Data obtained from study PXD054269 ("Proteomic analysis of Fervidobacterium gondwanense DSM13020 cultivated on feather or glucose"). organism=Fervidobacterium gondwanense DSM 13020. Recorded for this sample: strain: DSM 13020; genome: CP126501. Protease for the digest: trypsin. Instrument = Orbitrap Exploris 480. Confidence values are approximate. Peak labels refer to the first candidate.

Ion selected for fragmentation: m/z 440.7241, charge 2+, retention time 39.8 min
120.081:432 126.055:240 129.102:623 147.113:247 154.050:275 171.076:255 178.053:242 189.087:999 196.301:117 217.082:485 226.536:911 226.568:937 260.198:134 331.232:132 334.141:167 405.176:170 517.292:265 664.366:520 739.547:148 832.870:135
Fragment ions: 120.081 -> immonium F | 129.102 -> y1-H2O | 147.113 -> y1 | 189.087 -> a2 | 217.082 -> b2 | 260.198 -> y2 | 331.232 -> y3 | 334.141 -> int. FAD | 405.176 -> int. FADA | 517.292 -> y5 | 664.366 -> y6
Ranking:
#1 SEFADALK 99%
PTMs: none; Elemental formula: C39H61N9O14; Precursor mass error: -0.2 ppm; Cleavages seen: 5 of 7; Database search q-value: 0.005; From protein: Uncharacterized protein (SAMN02745226_00382, A0A1M7S047); Protein positions: 133-140; Neutral mass: 879.434 Da; Order not fixed by the main ion series: S1-E2, A4-D5